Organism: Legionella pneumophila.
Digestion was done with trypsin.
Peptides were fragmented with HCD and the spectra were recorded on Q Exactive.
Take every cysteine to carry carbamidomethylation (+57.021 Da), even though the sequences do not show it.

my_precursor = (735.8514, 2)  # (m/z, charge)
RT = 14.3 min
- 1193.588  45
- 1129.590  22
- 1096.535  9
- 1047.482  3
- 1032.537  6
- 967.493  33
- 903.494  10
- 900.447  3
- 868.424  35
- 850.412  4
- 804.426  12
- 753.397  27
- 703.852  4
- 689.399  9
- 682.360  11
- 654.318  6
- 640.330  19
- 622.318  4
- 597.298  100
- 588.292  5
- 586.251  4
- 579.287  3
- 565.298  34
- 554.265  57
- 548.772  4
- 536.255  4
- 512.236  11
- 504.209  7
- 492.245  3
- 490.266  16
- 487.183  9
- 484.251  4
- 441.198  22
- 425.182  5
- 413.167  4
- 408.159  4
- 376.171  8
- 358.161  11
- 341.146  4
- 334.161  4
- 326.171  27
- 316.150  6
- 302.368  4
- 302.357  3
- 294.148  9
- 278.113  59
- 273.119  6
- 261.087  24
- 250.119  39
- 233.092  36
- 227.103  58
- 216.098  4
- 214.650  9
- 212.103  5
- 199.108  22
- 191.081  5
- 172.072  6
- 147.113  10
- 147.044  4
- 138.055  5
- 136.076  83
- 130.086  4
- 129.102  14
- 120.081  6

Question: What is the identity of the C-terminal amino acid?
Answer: The residue is lysine (K).

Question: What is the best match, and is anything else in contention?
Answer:
- YNPEVDAKPYM[+15.9949]K | high, 99%

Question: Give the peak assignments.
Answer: y1-H2O at 129.102, y1-NH3 at 130.086, immonium Y at 136.076, y1 at 147.113, internal PE-CO at 199.108, internal NP at 212.103, internal PE at 227.103, a2 at 250.119, b2-NH3 at 261.087, b2 at 278.113, y2 at 294.148, internal PEV at 326.171, internal NPE at 341.146, internal PYM[+15.9949] at 408.159, internal PEVD at 441.198, y8 2+ at 484.251, b4-NH3 at 487.183, y4-CH4SO at 490.266, b4 at 504.209, internal PEVDA at 512.236, y4-H2O at 536.255, y9 2+ at 548.772, y4 at 554.265, y10-CH4SO 2+ at 565.298, b5-NH3 at 586.251, y10-H2O 2+ at 588.292, y10 2+ at 597.298, y11-CH4SO 2+ at 622.318, internal PEVDAK at 640.330, y11 2+ at 654.318, y5 at 682.360, y6-CH4SO at 689.399, precursor-CH4SO 2+ at 703.852, y6 at 753.397, y7-CH4SO at 804.426, y7-H2O at 850.412, y7 at 868.424, y8-CH4SO at 903.494, y8 at 967.493, y9-CH4SO at 1032.537, y9 at 1096.535, y10-CH4SO at 1129.590, y10 at 1193.588

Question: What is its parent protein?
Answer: Succinate dehydrogenase iron-sulfur subunit (JBJ86_08280, A0AAN5PJA6), residues 14 to 25; the same sequence is also encoded elsewhere (other genes: 1).